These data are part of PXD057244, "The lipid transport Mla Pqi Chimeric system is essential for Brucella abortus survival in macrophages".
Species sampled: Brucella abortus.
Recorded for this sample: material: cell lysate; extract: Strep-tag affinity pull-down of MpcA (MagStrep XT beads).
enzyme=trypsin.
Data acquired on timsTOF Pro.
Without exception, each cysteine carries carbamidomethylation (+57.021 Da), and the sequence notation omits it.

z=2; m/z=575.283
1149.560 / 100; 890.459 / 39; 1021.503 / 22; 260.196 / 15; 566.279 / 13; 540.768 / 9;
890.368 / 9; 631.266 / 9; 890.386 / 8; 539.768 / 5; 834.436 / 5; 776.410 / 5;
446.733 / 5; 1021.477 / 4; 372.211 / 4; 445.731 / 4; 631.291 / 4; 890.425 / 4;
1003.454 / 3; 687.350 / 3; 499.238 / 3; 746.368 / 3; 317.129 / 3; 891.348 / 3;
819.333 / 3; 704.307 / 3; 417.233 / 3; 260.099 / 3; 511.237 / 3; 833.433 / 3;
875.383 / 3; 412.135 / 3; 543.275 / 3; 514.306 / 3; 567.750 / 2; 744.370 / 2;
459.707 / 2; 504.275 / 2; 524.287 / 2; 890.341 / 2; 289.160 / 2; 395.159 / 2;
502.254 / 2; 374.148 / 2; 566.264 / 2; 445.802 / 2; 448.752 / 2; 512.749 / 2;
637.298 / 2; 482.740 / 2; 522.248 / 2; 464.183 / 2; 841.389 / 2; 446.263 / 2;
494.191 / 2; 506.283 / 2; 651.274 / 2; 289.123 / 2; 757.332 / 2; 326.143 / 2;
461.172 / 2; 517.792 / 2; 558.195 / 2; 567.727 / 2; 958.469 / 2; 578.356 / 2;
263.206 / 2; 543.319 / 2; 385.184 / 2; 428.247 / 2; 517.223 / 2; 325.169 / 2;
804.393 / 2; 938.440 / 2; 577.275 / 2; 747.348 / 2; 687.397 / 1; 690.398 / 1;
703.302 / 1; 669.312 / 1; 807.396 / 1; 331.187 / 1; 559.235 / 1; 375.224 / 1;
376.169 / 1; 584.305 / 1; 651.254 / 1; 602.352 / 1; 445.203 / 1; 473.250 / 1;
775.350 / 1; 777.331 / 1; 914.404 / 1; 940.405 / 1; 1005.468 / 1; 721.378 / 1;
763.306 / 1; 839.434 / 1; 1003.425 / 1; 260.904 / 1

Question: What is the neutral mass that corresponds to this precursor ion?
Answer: The value is 1148.551 Da, the product of (m/z − 1.00728) and 2.

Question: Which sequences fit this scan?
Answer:
* AGMGGSDKADLK - 99%

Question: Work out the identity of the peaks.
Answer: 260.196 y2, 317.129 b4, 374.148 b5, 375.224 y3, 428.247 y4-H2O, 445.731 y9^2, 446.263 y4, 502.254 y10-H2O^2, 539.768 y11^2, 558.195 b7-H2O, 566.279 p-H2O^2, 704.307 b8, 747.348 a9, 757.332 b9-H2O, 775.350 b9, 776.410 y7, 833.433 y8, 890.368 b10, 890.459 y9, 1003.454 b11, 1021.503 y10, 1149.560 p

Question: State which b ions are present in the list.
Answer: b4, b5, b8, b9, b10 and b11.